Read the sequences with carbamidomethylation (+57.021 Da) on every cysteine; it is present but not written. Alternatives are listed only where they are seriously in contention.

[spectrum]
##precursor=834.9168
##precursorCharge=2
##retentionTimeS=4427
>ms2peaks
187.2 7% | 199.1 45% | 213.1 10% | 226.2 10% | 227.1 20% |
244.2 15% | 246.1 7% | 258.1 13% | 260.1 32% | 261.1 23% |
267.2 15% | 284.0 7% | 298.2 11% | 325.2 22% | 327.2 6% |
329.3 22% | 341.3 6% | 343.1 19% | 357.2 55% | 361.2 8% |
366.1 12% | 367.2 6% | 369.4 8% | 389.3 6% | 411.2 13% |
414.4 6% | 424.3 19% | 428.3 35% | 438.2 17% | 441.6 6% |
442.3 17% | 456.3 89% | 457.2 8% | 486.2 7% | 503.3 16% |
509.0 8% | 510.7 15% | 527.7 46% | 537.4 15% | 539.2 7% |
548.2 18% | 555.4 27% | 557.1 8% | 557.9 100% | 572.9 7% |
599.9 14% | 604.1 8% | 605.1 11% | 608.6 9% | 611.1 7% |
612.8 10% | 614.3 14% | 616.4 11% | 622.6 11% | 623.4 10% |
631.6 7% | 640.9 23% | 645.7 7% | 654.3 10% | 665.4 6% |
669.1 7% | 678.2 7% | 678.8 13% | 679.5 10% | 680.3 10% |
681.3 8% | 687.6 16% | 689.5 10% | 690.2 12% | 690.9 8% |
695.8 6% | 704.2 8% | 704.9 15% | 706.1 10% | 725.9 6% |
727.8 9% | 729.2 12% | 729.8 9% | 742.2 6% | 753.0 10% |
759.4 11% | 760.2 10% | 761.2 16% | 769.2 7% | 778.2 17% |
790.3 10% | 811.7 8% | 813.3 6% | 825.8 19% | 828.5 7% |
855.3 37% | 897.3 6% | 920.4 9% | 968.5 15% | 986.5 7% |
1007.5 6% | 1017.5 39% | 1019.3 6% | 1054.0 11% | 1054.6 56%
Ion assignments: 246.1: y2, 503.3: y4, 616.4: y5, 828.5: y7, 1054.6: y9, 527.7: y9^2+, 640.9: y11^2+, 260.1: b3, 389.3: b4, 361.2: a4, 825.8: prec-18^2+
Possible peptides:
1. GAMEPEPEVLLQEAR: 0.99
PTMs: none
Formula: C71H117N19O25S
Monoisotopic mass: 1667.8189 Da
Intensity explained: 15%
Cleavages seen: 7 of 14
Protein: Cytokine receptor-like factor 3 (Crlf3, Q9Z2L7)
Protein's organism: Mus musculus
Neutral mass: 1667.819 Da
Residues whose order the peaks leave open: G1-M3, P5-E6, P7-E8, V9-L10, Q12-E13, A14-R15

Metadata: Source species: Mus musculus. Sample details: material: oncogene-expressing (E1A, HRas G12V) mouse embryonic fibroblasts; genotype: Rnf144b knockdown (shRNA); medium: DMEM with 10% FBS. Protease: trypsin. Note that the data were acquired on Orbitrap Eclipse with HCD fragmentation. Fragment tolerance: 0.5 m/z.